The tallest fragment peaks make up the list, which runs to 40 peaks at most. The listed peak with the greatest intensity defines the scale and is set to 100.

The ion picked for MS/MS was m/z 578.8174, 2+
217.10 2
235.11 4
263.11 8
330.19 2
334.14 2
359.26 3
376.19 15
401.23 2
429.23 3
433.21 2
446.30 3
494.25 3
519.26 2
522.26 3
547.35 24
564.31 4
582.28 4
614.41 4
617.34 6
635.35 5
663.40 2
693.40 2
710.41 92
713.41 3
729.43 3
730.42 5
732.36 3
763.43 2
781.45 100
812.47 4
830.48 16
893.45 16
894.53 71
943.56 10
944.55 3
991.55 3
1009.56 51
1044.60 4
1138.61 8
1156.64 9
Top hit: FDLAYTSVLK (confidence 99%)
Molecular formula: C55H85N11O16; Theoretical neutral mass: 1155.6176 Da; Matched intensity: 75%; Bonds covered: 6 of 9; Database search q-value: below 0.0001; Stretches of unproven order: S7-K10
Peak labels:
  235.11 a2
  263.11 b2
  376.19 b3
  446.30 y4
  547.35 y5
  710.41 y6
  763.43 y7-H2O
  781.45 y7
  894.53 y8
  991.55 y9-H2O
  1009.56 y9
  1156.64 prec
Probably mixed in: LTITDGLGVIR [z=2] - y7 729.43, y8 830.48, y9 943.56, y10 1044.60

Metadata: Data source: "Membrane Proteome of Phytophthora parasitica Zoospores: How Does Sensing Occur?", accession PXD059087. Organism(s): Phytophthora nicotianae. Sample conditions: material: zoospore flagella membrane fraction; time: zoospore stage; medium: V8 liquid medium, then 2% water agar for 7 days, zoospores released in water; extract: membrane-enriched (Mem-PER), SDS-PAGE gel band in-gel tryptic digest. The proteins underwent trypsin digestion. Acquisition instrument: timsTOF Pro.